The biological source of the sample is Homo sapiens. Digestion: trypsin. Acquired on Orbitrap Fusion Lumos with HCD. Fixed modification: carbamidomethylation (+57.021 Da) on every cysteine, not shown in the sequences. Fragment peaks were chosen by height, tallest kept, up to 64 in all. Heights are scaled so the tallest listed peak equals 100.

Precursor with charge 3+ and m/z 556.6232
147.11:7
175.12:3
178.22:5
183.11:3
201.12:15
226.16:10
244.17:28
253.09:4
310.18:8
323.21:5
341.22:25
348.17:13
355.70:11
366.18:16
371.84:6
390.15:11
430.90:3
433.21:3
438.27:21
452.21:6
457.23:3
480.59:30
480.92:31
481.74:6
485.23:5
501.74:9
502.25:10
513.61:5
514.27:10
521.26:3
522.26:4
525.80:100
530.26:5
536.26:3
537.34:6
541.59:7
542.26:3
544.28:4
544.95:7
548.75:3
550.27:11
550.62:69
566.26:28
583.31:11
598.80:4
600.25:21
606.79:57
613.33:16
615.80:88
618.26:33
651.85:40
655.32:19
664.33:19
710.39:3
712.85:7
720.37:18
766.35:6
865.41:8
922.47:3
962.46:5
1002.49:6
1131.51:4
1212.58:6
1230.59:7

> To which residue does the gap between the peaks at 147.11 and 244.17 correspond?
Difference 97.06, in line with proline (P) (residue mass 97.05).

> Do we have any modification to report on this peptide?
No, there is none to report.

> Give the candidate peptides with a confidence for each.
EVHHDIREDVPPPK
Certainty: 99%

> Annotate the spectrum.
  525.80 y9²⁺
  615.80 b10²⁺
  550.62 precursor-H2O³⁺
  606.79 b10-H2O²⁺
  651.85 y11²⁺
  618.26 b5
  480.92 y12³⁺ 13C
  480.59 y12³⁺
  244.17 y2
  566.26 b9²⁺
  341.22 y3
  600.25 b5-H2O
  438.27 y4
  664.33 b11²⁺
  655.32 b11-H2O²⁺
  720.37 y12²⁺
  366.18 b3
  201.12 a2
  348.17 b3-H2O
  583.31 y10²⁺
  390.15 int(HHD)
  514.27 int(DIRE)
  226.16 y2-H2O
  712.85 b12²⁺
  147.11 y1
  1230.59 b10
  537.34 y5
  1212.58 b10-H2O
  323.21 y3-H2O
  485.23 b4-H2O
  1131.51 b9
  253.09 int(HD)